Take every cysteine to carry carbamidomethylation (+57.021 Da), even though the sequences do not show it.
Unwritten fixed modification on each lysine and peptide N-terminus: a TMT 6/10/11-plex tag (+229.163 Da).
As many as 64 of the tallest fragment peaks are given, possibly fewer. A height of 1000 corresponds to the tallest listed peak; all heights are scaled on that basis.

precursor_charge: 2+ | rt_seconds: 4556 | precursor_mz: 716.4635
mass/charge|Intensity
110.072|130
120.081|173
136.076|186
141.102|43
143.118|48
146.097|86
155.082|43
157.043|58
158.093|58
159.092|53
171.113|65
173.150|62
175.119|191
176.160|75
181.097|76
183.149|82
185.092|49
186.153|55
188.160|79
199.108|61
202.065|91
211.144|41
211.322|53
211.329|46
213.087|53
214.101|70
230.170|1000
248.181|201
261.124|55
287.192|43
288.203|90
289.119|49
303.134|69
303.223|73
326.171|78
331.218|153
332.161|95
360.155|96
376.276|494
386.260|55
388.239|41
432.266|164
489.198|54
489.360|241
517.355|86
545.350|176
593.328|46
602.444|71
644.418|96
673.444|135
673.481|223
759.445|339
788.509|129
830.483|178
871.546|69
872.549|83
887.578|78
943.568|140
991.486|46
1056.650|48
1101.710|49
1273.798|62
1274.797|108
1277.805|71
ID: TTLVDALLK
Est. probability: 0.99
Theoretical neutral mass: 1430.9114 Da
Neutral mass: 1430.912 Da
Residues the ladder does not order: none
Peak labels: 230.170 intact tag, 376.276 y1, 759.445 b5, 489.360 y2, 673.481 y4, 830.483 b6, 545.350 b3, 432.266 b2, 331.218 b1, 943.568 b7, 788.509 y5, 644.418 b4, 517.355 a3, 887.578 y6, 303.223 a1, 602.444 y3, 1101.710 y8, 1056.650 b8

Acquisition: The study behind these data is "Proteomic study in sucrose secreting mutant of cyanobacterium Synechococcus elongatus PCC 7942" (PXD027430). The sample was sourced from Synechococcus elongatus PCC 7942 = FACHB-805. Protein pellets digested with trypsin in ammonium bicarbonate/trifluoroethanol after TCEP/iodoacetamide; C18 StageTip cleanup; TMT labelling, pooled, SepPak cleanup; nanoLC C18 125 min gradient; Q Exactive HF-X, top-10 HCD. Recorded for this sample: strain: PCC 7942. Digestion protease: trypsin.